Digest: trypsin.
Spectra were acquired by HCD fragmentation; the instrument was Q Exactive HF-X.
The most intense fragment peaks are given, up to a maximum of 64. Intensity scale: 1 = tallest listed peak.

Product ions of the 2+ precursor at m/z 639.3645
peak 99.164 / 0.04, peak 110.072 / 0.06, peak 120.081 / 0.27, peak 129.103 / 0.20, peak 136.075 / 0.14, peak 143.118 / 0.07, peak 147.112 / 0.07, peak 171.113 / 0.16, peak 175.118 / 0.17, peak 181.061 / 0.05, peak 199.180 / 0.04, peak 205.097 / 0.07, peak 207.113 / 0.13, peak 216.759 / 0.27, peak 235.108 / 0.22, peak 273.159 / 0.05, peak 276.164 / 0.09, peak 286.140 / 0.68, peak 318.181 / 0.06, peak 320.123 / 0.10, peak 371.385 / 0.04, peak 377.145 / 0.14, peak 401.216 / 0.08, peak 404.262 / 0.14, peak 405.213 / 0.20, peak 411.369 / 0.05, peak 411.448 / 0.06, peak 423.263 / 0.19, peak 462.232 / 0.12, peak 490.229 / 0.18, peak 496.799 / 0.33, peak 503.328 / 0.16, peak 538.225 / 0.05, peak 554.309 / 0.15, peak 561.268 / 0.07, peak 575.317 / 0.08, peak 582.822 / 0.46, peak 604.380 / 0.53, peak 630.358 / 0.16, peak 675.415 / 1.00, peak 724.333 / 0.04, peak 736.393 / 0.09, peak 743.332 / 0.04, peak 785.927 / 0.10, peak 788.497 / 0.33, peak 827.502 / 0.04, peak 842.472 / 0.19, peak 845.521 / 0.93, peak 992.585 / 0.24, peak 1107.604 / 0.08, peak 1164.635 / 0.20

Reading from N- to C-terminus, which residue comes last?
Arginine [R].

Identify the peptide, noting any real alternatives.
1) IGDFGLATVKTR: 99%

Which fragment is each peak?
y6 at 675.415 | y8 at 845.521 | b3 at 286.140 | y5 at 604.380 | y11^2 at 582.822 | y9^2 at 496.799 | y7 at 788.497 | immonium F at 120.081 | y9 at 992.585 | y11 at 1164.635 | y8^2 at 423.263 | b5 at 490.229 | y1 at 175.118 | b2 at 171.113 | y4 at 503.328 | p-H2O^2 at 630.358 | y10^2 at 554.309 | y3 at 404.262 | int GDFG at 377.145 | a5 at 462.232 | int GDF at 320.123 | y2 at 276.164 | y10 at 1107.604 | a2 at 143.118 | int FG at 205.097 | int FGL at 318.181 | y8-H2O at 827.502

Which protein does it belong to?
Serine/threonine-protein kinase A-Raf (Araf, P04627), residues 443 to 454.

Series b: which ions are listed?
b2, b3 and b5.

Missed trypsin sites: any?
Total missed: 1 (after K10).